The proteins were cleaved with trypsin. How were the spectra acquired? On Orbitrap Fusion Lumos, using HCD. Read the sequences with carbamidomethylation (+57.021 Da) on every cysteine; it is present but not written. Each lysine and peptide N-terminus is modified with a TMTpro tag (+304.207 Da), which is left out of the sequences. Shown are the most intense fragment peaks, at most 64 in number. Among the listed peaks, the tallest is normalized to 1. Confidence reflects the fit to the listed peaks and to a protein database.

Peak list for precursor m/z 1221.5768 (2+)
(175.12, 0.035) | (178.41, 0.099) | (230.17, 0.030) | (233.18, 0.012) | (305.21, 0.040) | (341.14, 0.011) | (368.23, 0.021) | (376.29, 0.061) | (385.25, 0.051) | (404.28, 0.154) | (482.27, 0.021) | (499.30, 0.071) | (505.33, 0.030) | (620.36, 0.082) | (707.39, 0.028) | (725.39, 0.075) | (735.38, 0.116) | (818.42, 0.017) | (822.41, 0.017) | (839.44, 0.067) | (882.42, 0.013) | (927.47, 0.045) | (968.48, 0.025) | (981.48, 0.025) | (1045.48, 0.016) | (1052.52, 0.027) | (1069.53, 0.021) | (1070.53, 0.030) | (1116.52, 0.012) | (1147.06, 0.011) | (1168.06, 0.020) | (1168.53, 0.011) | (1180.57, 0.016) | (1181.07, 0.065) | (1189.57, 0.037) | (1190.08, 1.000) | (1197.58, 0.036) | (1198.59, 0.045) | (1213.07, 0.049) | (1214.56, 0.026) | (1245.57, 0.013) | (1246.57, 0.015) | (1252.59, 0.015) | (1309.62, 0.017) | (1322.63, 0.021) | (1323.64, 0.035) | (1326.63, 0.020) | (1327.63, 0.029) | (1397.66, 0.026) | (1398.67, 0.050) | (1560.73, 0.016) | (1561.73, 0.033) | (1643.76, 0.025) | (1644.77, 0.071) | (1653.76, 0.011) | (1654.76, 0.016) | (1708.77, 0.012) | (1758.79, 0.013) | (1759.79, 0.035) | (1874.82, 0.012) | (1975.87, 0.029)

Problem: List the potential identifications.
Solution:
* VTDDM(ox)YAEQTENPENPLR | very strong

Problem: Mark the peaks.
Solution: 175.12 [y1]; 305.21 [intact tag]; 341.14 [int. ENP]; 368.23 [y3-17]; 376.29 [a1]; 385.25 [y3]; 404.28 [b1]; 482.27 [y4-17]; 499.30 [y4]; 505.33 [b2]; 620.36 [b3]; 707.39 [y6-18]; 725.39 [y6]; 735.38 [b4]; 818.42 [b5-64]; 822.41 [y7-17]; 839.44 [y7]; 882.42 [b5]; 968.48 [y8]; 981.48 [b6-64]; 1045.48 [b6]; 1052.52 [b7-64]; 1069.53 [y9]; 1116.52 [b7]; 1180.57 [y10-17]; 1189.57 [prec-64^2+]; 1197.58 [y10]; 1198.59 [y10 isotope]; 1213.07 [prec-17^2+]; 1245.57 [b8]; 1246.57 [b8 isotope]; 1309.62 [b9-64]; 1326.63 [y11]; 1327.63 [y11 isotope]; 1397.66 [y12]; 1560.73 [y13]; 1643.76 [y14-64]; 1653.76 [b12-64]; 1654.76 [b12-64 isotope]; 1758.79 [y15-64]